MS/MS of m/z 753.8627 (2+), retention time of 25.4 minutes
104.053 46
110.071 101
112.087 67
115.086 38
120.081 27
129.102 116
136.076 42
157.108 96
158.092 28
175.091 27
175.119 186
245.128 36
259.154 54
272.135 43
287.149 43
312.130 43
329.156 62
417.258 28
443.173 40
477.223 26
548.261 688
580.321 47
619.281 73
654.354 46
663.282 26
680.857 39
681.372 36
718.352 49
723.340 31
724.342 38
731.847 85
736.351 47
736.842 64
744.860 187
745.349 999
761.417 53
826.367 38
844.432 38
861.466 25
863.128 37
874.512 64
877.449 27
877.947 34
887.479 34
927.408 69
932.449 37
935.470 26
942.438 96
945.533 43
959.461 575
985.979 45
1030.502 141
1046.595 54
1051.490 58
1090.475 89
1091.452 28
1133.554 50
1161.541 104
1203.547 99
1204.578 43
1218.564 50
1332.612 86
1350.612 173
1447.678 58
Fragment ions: 745.349: p-NH3++; 548.261: y5; 959.461: b7; 744.860: p-H2O++; 175.119: y1; 1350.612: y11; 1030.502: b8; 1161.541: b9; 1203.547: y10; 942.438: b7-NH3; 157.108: y1-H2O; 1090.475: y9; 1332.612: b11; 927.408: y8; 112.087: Imm-R-NH3; 329.156: y3-NH3; 1218.564: b10; 580.321: b4; 104.053: Imm-M; 272.135: y2-NH3; 287.149: b2-NH3; 136.076: Imm-Y; 844.432: b6; 681.372: b5; 417.258: b3; 158.092: y1-NH3; 120.081: Imm-F; 663.282: y6; 477.223: y4
Potential peptides:
1. RFLYTYDAMGNR [0.99]
Mods: none
Molecular formula: C67H99N19O19S
Explained intensity: 71%
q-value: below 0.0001
Organism: Akkermansia muciniphila
Neutral mass: 1505.711 Da
Stretches of unproven order: none

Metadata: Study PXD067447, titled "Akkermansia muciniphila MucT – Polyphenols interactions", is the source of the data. The sample originates from Akkermansia muciniphila ATCC BAA-835. Recorded for this sample: strain: MucT (ATCC BAA-835); material: cells; medium: basal medium; treatment: vehicle control; time: 12 h. For digestion, trypsin was used. Instrument: Orbitrap Exploris 480 (fragmentation by HCD).